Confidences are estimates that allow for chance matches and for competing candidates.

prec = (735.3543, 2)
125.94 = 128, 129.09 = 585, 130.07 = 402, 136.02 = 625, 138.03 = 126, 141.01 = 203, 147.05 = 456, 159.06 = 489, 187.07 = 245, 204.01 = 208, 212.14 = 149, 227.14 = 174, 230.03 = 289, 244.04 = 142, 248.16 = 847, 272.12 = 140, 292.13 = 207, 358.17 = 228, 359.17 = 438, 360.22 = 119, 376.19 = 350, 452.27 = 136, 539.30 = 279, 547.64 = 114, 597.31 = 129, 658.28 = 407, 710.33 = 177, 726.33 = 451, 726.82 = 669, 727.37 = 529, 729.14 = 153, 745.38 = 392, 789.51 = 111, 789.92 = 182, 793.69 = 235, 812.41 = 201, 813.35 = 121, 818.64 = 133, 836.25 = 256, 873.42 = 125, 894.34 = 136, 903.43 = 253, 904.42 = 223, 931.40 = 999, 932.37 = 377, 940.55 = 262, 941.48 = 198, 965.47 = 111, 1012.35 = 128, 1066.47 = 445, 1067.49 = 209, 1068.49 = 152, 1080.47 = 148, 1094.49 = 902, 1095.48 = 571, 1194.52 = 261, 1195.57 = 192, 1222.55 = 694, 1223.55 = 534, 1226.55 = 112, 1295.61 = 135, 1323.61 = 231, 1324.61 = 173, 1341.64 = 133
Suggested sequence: SRAE(+14.02)AESWYQTK
Estimated probability: 0.80
Competing matches: SRAEAE(+14.02)SWYQTK [0.05]; something else [0.15]
The peaks do not settle the modification site.
Observed mass: 1468.694 Da
Annotated peaks (top candidate): y1 (147.05), y2 (248.16), y3 (376.19), y4 (539.30), y6 (812.41), y7 (941.48), y8 (1012.35), y10 (1226.55), b2 (244.04), b6 (658.28), b7 (745.38), b8 (931.40), b9 (1094.49), b10 (1222.55), b11 (1323.61), y1-18 (129.09), y3-18 (358.17), y3-17 (359.17), b2-17 (227.14), a8 (903.43), a10 (1194.52), a11 (1295.61), prec-18(2+) (726.82), imm(Y) (136.02), imm(W) (159.06), y3-17+i (360.22), y6+i (813.35), b8+i (932.37), b9+i (1095.48), b10+i (1223.55), b11+i (1324.61)

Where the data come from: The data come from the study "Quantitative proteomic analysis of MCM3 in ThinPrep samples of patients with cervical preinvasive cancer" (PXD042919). Derived from Homo sapiens. Conditions of this sample: material: cervical cytology cells (ThinPrep liquid-based sample); method: Orbitrap Fusion, DDA. Protease for the digest: trypsin. Fragments were measured at unit resolution, so match them within 0.5 m/z.